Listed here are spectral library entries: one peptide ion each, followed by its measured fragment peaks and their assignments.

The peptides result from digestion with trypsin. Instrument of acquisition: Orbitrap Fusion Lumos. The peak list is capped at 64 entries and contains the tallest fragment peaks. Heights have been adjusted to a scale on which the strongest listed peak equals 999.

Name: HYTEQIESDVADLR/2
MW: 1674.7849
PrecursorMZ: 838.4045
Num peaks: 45
138.055 66
140.424 41
147.113 99
169.095 44
171.076 62
175.119 244 y1
185.128 49
201.125 78
226.117 63
228.114 107
256.109 55
258.111 59 int EQ
273.135 660 a2
288.204 999 y2
301.130 704 b2
340.141 164
366.151 52
391.199 112
411.347 50
445.326 61
453.998 58
514.270 69
562.958 58
573.336 211 y5
634.215 55
689.367 74
775.389 157 y7
820.422 76
821.404 57
829.880 62 precursor-NH3^2
904.440 182 y8
1017.521 73 y9
1101.469 61
1104.491 73
1128.546 77 y10-NH3
1145.581 91 y10
1234.976 58
1274.625 165 y11
1275.608 79
1357.658 95 y12-H2O
1375.669 522 y12
1388.611 67 b12
1389.575 78
1538.727 159 y13
1539.733 196 y13 isotope
Assignment confidence: 99%

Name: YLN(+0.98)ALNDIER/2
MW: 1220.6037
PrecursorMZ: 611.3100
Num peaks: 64
120.081 87
129.102 94
130.065 20
130.086 26
136.076 692 immonium Y
143.118 29
147.113 49
157.134 28 int AL-CO
159.092 36
169.134 29
171.113 41
173.129 31
175.119 145 y1
185.129 30 int AL
187.072 22 int N(+0.98)A
187.108 18
197.129 36
201.124 46 int LN(+0.98)-CO
215.140 23
223.156 49
229.120 39 int LN(+0.98)
235.109 20
249.160 570 a2
254.151 20
258.146 24
277.156 117 b2
288.204 21
300.156 70 int LN(+0.98)A
304.164 23 y2
319.174 19
343.163 21 int LND
392.183 125 b3
399.230 41
417.247 111 y3
435.226 32 a4
463.222 25 b4
502.260 60
503.230 46
517.245 25
529.228 20
532.274 52 y4
559.770 23
601.781 18
629.293 29 y5-NH3
646.319 222 y5
661.369 19
687.324 84
733.365 22
759.403 215 y6
786.394 49
790.879 31
791.390 33
797.489 18
830.439 288 y7
847.422 19
880.445 32
927.457 24 y8-H2O
928.439 50 y8-NH3
945.468 999 y8
951.482 35
1020.536 18
1040.545 18 y9-H2O
1050.551 19
1058.549 143 y9
Assignment confidence: 99%

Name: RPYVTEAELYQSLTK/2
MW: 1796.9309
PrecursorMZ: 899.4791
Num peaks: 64
147.113 123 y1
159.092 62
175.118 71
178.282 57
181.097 52
197.129 76
200.139 56
215.139 143
226.119 94
226.155 153
227.103 72
228.135 101
234.124 67
243.134 339
248.161 110 y2
249.124 111
260.089 54
262.120 65
277.119 234
292.130 152
354.180 61
373.172 161
375.206 49
440.182 62
448.276 66 y4
467.266 49
470.264 51
501.303 50
524.288 49
598.322 199
604.326 70
613.368 312
617.333 51
635.319 54
746.388 52 b6
748.412 67
766.411 78
778.399 86
797.452 168
808.459 192
877.482 62
890.471 58 precursor-H2O^2
890.959 54 precursor-NH3^2
894.507 999
946.465 179 b8
995.556 182
1004.580 137
1050.551 67
1059.549 249 b9
1151.601 66
1177.581 54
1180.630 158
1185.545 53
1194.616 85 a10
1222.613 144 b10
1230.676 195
1322.674 58 a11
1327.692 63
1337.709 51
1350.670 56 b11
1409.694 50
1419.704 54 b12-H2O
1437.689 80 b12
1522.793 75
Assignment confidence: 99%

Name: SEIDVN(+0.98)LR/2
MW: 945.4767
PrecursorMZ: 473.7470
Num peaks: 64
101.071 40
102.055 52 immonium E
110.072 59
120.081 154
126.055 92
128.107 45
129.103 106
130.087 39
136.076 233
144.066 31
147.113 68
154.050 155
157.134 55
158.093 45 y1-NH3
159.092 42
171.077 159
173.129 140
175.120 295 y1
181.098 71
183.113 50
185.166 27
187.108 40
187.145 118
189.088 702 a2
197.129 63
199.181 280
201.124 143 int ID-CO
204.135 26
215.140 77
217.083 660 b2
227.176 94
229.119 102 int ID
249.161 77
271.178 50 y2-NH3
288.205 999 y2
290.147 146
292.131 31
330.131 46 int DVN(+0.98)
337.674 35
386.206 40 y3-NH3
394.696 34
403.232 131 y3
433.206 33
443.215 32 int IDVN(+0.98)
449.720 82
450.214 135
466.243 66
502.301 344 y4
518.260 107
522.738 46
537.281 108
540.258 50
546.291 32
617.328 779 y5
633.288 187
674.344 35
730.413 797 y6
732.373 51
746.372 243
788.383 242
841.446 36 y7-H2O
847.420 140
899.419 41
916.442 110
Assignment confidence: 99%